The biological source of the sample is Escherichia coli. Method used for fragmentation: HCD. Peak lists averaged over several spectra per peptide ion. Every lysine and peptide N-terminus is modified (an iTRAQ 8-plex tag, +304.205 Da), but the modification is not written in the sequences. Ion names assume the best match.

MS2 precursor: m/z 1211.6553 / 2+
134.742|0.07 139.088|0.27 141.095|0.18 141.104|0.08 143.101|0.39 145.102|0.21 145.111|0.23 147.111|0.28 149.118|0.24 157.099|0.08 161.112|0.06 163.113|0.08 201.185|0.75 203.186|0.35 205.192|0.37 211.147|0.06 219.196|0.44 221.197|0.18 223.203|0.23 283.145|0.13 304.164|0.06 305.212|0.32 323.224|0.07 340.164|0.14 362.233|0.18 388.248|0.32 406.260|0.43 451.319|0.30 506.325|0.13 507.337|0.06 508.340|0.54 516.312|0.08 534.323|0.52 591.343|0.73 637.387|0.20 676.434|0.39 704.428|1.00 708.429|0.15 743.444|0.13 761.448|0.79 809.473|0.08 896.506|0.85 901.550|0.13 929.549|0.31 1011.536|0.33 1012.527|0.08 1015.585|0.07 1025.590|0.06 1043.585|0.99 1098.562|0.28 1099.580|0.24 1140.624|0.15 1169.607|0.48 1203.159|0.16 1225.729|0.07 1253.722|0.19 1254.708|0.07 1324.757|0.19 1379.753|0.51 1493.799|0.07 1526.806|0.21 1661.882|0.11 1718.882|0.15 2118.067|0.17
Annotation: 451.319 is y1+ +K; 508.340 is y2+ +G; 637.387 is y3+ +E; 708.429 is y4+ +A; 809.473 is y5+ +T; 896.506 is y6+ +S; 1011.536 is y7+ +N[+0.9840]; 1098.562 is y8+ +S; 1169.607 is y9+ +A; 1379.753 is y11+ +PI; 1493.799 is y12+ +N; 1661.882 is y14+ +PA; 1718.882 is y15+ +G; 406.260 is b1+ +T; 534.323 is b2+ +Q; 591.343 is b3+ +G; 704.428 is b4+ +L; 761.448 is b5+ +G; 929.549 is b7+ +PA; 1043.585 is b8+ +N; 1140.624 is b9+ +P; 1253.722 is b10+ +I; 1324.757 is b11+ +A; 1526.806 is b13+ +SN[+0.9840]; 516.312 is b2-H2O+; 743.444 is b5-H2O+; 1025.590 is b8-H2O+; 506.325 is a2+; 676.434 is a4+; 901.550 is a7+; 1015.585 is a8+; 1225.729 is a10+; 1203.159 is precursor-NH3++; 211.147 is int. PI; 283.145 is int. PAN; 340.164 is int. GPAN; 305.212 is cleaved tag; 507.337 is a2+ isotope; 1012.527 is y7+ isotope; 1099.580 is y8+ isotope; 1254.708 is b10+ isotope
Potential peptides:
* TQGLGPANPIASN[+0.9840]STAEGK [firm]
Mods: deamidation on N13
Calculated mass: 2421.2961 Da
Bond coverage: 17 of 18
Organism: Escherichia coli
Order not shown by the fragments: P6-A7